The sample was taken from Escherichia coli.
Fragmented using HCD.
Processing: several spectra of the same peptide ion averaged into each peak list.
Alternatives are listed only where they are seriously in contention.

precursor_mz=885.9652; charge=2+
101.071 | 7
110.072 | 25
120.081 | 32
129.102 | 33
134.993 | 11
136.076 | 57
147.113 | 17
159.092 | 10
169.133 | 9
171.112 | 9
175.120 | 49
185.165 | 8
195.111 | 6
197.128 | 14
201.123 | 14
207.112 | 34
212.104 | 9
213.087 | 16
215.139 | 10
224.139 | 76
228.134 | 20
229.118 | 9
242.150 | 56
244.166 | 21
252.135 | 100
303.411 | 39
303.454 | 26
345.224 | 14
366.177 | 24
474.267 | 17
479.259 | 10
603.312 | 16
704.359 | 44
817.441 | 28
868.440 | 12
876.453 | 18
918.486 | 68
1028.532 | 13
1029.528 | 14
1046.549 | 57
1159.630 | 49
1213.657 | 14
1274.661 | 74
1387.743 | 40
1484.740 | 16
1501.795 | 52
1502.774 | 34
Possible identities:
- [+42.0106]-NLNLDLQTLTEEAVR - secure
Molecular formula: C75H127N21O28
Monoisotopic mass: 1769.9159 Da
Explained intensity: 63%
Protein: Glycine--tRNA ligase beta subunit (glyS, P00961)
Organism: Escherichia coli
Order not fixed by the main ion series: N1-L2, A13-V14
Peak labels:
m/z 101.071: Imm-Q
m/z 171.112: internal AV
m/z 175.120: y1
m/z 197.128: internal TL-H2O
m/z 201.123: internal LD-CO
m/z 215.139: internal TL
m/z 228.134: internal LN
m/z 229.118: internal LD
m/z 242.150: a2
m/z 252.135: b2-H2O
m/z 345.224: y3
m/z 366.177: b3-H2O
m/z 474.267: y4
m/z 479.259: b4-H2O
m/z 603.312: y5
m/z 704.359: y6
m/z 817.441: y7
m/z 918.486: y8
m/z 1028.532: y9-H2O
m/z 1029.528: y9-NH3
m/z 1046.549: y9
m/z 1159.630: y10
m/z 1274.661: y11
m/z 1387.743: y12
m/z 1501.795: y13
m/z 1502.774: y13 iso1